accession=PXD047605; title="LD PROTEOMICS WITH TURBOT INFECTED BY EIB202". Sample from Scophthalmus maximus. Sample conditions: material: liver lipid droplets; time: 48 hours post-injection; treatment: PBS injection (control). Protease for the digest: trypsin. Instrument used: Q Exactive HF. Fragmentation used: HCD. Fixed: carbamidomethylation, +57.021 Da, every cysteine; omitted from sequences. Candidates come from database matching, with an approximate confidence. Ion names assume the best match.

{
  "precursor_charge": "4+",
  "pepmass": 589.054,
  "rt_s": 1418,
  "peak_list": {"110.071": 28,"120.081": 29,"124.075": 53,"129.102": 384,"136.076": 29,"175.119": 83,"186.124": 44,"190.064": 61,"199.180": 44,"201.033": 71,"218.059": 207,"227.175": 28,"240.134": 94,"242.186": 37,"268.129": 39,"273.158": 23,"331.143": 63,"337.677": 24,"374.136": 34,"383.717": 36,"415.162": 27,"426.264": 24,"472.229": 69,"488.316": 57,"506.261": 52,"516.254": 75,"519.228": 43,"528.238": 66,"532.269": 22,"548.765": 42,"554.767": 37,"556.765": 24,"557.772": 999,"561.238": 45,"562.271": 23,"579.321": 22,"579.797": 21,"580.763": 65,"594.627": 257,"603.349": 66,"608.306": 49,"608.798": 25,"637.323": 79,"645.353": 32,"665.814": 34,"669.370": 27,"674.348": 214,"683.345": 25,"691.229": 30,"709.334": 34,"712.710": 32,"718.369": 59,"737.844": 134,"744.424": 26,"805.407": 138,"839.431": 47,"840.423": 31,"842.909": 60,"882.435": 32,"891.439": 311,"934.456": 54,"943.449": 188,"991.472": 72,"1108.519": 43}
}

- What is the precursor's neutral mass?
  (m/z − 1.00728) × 4 = 2352.187 Da.

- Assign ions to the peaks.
  y1 175.119
internal GK 186.124
a2 190.064
internal LL-CO 199.180
b2 218.059
internal LL 227.175
internal LK 242.186
internal SGK 273.158
b3 331.143
y6^2 337.677
b7^2 383.717
y9^2 472.229
y4 506.261
y17^3 562.271
y18^3 594.627
y12^2 608.306
y19^3 637.323
y13^2 665.814
b6 669.370
y6 674.348
y14^2 709.334
y21^3 712.710
y15^2 737.844
b17^2 840.423
y17^2 842.909
y18-H2O^2 882.435
y18^2 891.439
y9 943.449

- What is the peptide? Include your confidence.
  GCLLKPPLGSDSGKPGDPATTER
Estimated confidence: 99%